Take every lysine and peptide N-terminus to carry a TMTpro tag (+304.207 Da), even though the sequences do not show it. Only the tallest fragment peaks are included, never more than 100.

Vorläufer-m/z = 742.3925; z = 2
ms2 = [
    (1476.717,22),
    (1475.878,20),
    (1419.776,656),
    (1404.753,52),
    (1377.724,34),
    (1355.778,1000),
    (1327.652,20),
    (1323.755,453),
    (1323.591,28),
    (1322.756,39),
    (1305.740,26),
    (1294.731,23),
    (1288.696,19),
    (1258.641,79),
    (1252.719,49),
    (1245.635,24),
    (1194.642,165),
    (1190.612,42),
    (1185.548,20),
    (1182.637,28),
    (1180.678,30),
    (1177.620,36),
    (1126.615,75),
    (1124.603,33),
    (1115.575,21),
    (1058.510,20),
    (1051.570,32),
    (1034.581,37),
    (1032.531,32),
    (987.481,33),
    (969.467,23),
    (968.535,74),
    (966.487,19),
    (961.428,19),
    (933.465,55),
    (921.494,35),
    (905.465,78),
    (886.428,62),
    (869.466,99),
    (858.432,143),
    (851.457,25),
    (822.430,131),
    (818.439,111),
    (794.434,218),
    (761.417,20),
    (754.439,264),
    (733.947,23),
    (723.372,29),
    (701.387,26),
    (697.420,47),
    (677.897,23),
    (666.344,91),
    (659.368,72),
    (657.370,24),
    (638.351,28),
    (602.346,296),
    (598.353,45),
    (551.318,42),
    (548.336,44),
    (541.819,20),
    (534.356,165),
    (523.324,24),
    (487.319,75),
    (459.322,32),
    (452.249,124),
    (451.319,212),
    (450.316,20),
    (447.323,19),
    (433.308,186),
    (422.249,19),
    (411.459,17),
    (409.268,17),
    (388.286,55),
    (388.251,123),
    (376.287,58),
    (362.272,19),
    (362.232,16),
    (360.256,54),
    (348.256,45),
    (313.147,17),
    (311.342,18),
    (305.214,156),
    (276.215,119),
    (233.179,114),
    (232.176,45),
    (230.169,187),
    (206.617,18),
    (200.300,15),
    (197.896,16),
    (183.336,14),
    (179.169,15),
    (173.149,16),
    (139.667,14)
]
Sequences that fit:
1. M[Oxidation]VDGYM[Oxidation]K [90%]
Calculated mass: 1482.7708 Da
Share of listed intensity explained: 35%
From protein: Histone-lysine N-methyltransferase Smyd1 (Smyd1, P97443)
Location: 377-383
Neutral mass: 1482.770 Da
Matched peaks: 305.214 (cleaved tag), 433.308 (y1-18), 451.319 (y1), 452.249 (b1), 487.319 (b2-64), 523.324 (a2), 534.356 (y2-64), 551.318 (b2), 598.353 (y2), 602.346 (b3-64), 638.351 (a3), 659.368 (b4-64), 666.344 (b3), 697.420 (y3-64), 723.372 (b4), 754.439 (y4-64), 761.417 (y3), 818.439 (y4), 822.430 (b5-64), 858.432 (a5), 869.466 (y5-64), 886.428 (b5), 933.465 (y5), 968.535 (y6-64), 969.467 (b6-64), 1032.531 (y6)

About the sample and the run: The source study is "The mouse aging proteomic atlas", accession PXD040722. In terms of species, the sample is from Mus musculus. Sample conditions: strain: C57BL/6J; genotype: wild type; mixed in run: ages 6, 15, 24 and 30 months. For digestion, trypsin was used. Spectra from Orbitrap Fusion Lumos.